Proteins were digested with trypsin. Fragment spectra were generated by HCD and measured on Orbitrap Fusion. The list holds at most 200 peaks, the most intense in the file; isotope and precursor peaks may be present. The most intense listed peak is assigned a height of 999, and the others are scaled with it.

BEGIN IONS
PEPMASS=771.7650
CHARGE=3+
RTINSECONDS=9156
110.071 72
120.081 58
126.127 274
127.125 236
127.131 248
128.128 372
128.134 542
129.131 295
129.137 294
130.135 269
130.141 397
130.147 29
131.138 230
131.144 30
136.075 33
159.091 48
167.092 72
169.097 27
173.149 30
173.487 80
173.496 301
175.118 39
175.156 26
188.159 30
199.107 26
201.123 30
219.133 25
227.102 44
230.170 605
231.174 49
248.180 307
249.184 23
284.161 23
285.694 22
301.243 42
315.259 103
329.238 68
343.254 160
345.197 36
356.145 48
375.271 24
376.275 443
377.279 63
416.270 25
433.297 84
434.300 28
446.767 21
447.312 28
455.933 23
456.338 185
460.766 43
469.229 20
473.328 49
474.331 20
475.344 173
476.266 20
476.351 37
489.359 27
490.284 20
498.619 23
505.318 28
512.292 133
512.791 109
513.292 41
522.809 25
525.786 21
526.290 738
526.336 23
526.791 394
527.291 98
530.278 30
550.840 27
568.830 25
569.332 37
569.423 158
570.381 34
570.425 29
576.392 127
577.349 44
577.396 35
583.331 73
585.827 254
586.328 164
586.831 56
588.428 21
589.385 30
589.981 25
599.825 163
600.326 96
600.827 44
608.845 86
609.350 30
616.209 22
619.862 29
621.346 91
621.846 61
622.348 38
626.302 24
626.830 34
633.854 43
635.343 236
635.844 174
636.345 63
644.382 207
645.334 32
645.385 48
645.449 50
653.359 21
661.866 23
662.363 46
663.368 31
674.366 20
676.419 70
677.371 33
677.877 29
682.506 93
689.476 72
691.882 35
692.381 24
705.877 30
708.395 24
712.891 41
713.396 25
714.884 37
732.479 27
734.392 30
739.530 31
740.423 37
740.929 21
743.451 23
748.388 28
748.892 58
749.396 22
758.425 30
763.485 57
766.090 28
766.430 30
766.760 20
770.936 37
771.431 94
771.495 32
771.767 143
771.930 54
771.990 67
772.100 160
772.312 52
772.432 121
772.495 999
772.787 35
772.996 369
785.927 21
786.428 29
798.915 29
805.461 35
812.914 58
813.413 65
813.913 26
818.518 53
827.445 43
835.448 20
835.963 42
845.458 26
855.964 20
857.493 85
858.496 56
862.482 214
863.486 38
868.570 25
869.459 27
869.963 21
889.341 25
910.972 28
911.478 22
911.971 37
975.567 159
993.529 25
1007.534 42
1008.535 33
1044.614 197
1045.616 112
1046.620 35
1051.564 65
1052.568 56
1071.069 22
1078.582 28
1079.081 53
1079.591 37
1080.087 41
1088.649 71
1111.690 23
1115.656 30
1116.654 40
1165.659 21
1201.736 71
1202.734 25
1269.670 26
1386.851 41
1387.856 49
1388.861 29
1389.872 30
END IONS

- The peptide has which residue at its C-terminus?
  Lysine, symbol K.

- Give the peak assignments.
  y1	376.275
y2	475.344
y3	576.392
y4	689.476
y5	818.518
y7	1044.614
y7++	522.809
y8	1115.656
y11++	785.927
b1	329.238
b2	416.270
b4	644.382
b5	743.451
b6	857.493
b7	1051.564
b7++	526.290
b8++	599.825
b9	1269.670
b9++	635.343
b11++	748.388
b12++	812.914
b13++	869.459
b9-NH3++	626.830
b14-H2O++	910.972
a1	301.243
prec-NH3+++	766.090
prec+++	771.767
internal PEE	356.145
internal PEEL	469.229
imm(H)	110.071
imm(F)	120.081
cleaved tag	230.170
reporter ion	126.127
reporter ion	127.125
reporter ion	127.131
reporter ion	128.128
reporter ion	128.134
reporter ion	129.131
reporter ion	129.137
reporter ion	130.135
reporter ion	130.141
reporter ion	130.147
reporter ion	131.138
reporter ion	131.144
cleaved tag isotope	231.174
y1 isotope	377.279
y2 isotope	476.351
b7++ isotope	526.791
b7++ 2nd isotope	527.291
y3 isotope	577.396
b8++ isotope	600.326
b8++ 2nd isotope	600.827
b9++ isotope	635.844
b9++ 2nd isotope	636.345
b4 isotope	645.385
prec-NH3+++ isotope	766.430
prec-NH3+++ 2nd isotope	766.760
prec+++ isotope	772.100
prec+++ 2nd isotope	772.432
y11++ isotope	786.428
b12++ isotope	813.413
b12++ 2nd isotope	813.913
b6 isotope	858.496
b13++ isotope	869.963
b14-H2O++ isotope	911.478
y7 isotope	1045.616
y7 2nd isotope	1046.620
b7 isotope	1052.568
y8 isotope	1116.654

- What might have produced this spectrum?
  1) (tmt)-VSLDVNH(cam)FAPEELTVK(tmt) (90%)

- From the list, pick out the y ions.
  y1, y2, y3, y4, y5, y7, y8 and y11.

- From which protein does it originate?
  Heat shock protein beta-1 (HSPB1, Q5S1U1), residues 99 to 114; number of other genes with the same peptide: 12.

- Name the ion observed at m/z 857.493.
  That's b6 at m/z 857.493, in other words the first 6 residues (VSLDVN), charge 1+.